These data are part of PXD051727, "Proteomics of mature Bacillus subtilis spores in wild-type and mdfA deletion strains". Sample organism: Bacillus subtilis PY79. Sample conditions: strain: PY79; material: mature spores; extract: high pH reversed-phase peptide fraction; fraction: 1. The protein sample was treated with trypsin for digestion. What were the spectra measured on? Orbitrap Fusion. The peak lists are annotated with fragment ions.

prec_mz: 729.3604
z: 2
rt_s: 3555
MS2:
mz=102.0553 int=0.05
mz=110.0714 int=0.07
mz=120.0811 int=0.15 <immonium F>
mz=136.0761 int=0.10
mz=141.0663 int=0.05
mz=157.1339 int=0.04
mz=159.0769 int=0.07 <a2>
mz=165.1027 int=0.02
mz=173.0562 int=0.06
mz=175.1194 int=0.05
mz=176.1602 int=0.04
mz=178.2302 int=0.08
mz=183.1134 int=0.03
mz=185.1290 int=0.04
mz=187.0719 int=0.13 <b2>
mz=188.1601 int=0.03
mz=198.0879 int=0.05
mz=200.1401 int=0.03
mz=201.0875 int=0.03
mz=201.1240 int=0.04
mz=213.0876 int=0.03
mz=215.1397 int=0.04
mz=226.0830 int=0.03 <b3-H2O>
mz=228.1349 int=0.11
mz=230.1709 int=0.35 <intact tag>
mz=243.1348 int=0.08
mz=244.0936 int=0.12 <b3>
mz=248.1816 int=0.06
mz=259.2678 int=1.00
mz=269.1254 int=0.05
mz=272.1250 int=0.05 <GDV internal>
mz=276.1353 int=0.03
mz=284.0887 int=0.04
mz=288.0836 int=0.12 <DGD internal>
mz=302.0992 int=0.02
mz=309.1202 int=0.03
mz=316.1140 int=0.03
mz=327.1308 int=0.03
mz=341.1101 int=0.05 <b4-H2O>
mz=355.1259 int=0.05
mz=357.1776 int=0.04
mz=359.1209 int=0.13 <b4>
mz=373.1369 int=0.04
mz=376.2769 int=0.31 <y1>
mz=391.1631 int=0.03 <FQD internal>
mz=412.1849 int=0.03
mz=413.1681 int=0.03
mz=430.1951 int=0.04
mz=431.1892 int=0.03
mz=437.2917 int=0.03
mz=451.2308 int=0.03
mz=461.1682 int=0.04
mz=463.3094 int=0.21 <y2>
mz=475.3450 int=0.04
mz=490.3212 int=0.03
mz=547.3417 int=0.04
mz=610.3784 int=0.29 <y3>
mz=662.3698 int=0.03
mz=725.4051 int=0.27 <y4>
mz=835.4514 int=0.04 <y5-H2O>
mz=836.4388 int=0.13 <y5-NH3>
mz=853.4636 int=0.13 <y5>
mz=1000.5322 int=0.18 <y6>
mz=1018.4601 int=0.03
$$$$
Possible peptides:
#1 ADGDVFQDFSK[+229.1629] - 99%
PTMs: a TMT 6/10/11-plex tag on K11; Intensity explained: 49%; Backbone bonds with an ion: 9 of 10; Protein: Uncharacterized zinc protease YmfH (ymfH, O31766); Species: Bacillus subtilis; Observed mass: 1456.706 Da